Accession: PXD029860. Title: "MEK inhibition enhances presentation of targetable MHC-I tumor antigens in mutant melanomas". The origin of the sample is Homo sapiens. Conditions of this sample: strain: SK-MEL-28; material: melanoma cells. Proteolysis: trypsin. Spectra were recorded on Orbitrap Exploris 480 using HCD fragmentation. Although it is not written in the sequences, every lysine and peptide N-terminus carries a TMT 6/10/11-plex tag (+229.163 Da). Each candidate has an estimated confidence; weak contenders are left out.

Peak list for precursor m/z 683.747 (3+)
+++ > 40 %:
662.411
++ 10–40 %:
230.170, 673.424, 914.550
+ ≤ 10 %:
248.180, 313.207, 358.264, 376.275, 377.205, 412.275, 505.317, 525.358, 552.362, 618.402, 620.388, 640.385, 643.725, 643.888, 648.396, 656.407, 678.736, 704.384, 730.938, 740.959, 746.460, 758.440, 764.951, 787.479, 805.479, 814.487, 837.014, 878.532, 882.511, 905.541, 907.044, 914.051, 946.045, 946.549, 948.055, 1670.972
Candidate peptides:
1. M(ox)VIDLEKQIEK	0.99
Calculated monoisotopic mass: 2048.2160 Da; Share of listed intensity explained: 70%; Cleavages seen: 9 of 10; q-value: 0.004; Protein match: Pre-mRNA-splicing factor SYF2 (SYF2, O95926); Residues: 182-192; Measured neutral mass: 2048.219 Da
Explained peaks:
m/z 376.275: y1
m/z 505.317: y2
m/z 618.402: y3
m/z 746.460: y4
m/z 552.362: y5^2
m/z 673.424: y7^2
m/z 730.938: y8^2
m/z 787.479: y9^2
m/z 837.014: y10^2
m/z 377.205: b1
m/z 704.384: b4
m/z 358.264: y1-H2O
m/z 412.275: b2-CH4SO
m/z 525.358: b3-CH4SO
m/z 640.385: b4-CH4SO
m/z 882.511: b6-CH4SO
m/z 662.411: prec-CH4SO^3
m/z 230.170: cleaved tag